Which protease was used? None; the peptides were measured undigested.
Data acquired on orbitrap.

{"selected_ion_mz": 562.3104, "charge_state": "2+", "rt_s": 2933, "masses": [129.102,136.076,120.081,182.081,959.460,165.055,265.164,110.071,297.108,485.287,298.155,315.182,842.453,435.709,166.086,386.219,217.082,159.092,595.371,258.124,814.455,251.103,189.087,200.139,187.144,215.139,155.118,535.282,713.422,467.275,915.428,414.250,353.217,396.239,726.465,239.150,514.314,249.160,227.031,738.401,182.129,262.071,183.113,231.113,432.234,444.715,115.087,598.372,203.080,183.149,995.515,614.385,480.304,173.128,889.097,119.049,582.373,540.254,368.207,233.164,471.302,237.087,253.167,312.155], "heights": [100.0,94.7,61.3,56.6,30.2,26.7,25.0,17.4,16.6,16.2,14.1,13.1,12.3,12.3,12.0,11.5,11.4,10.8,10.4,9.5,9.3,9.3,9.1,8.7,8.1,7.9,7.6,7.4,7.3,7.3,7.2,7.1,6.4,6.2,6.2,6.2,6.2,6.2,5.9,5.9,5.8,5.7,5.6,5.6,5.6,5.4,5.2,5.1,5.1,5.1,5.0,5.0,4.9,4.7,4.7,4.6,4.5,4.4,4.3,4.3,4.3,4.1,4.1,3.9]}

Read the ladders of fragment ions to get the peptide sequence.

The precursor ion at m/z 562.3104 carries charge 2+, so its neutral mass is 1122.606 Da.

y fragments, read from the C-terminus, starting with one water and one proton (19.018):
y1 182.081: +163.063 = Y
y2 297.108: +115.027 = D
y? 738.401: +441.293 = a stretch of undetermined residues
y? 995.515: +257.114 = maybe A + W, or E + Q; order not shown
MH+ exceeds the last y ion by 128.10, corresponding to K

The b-ion series, read from the N-terminus, with a start of 1.007 (one proton):
b2 200.139: +199.132 = maybe A + K; order not shown
b3 386.219: +186.080 = W
b4 514.314: +128.095 = K
b6 726.465: +212.151 = maybe L/I + V; order not shown
MH+ minus water minus the last b ion: 379.14 = a stretch of undetermined residues

Joining the ladders at b 200.139 and y 995.515: 71.03 = A
Joining the ladders at b 726.465 and y 297.108: 101.05 = T

The steps fix KAWK{212.151}TDY, where a mass stands for residues that they leave open.

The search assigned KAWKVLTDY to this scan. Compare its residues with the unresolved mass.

212.151 Da is VL, whose residues add up to 212.152.
Its calculated mass is 1122.607 Da, and the precursor gives 1122.606.

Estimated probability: 99%
Peak labels: immonium Y = 136.076, y1+ = 182.081, y2+ = 297.108, int. AWKV = 485.287, b3+ = 386.219, immonium W = 159.092, b5-H2O+ = 595.371, b2+ = 200.139, int. WKV = 414.250, b6+ = 726.465, b4+ = 514.314, y6+ = 738.401, b2-H2O+ = 182.129, b2-NH3+ = 183.113, y8+ = 995.515, b3-H2O+ = 368.207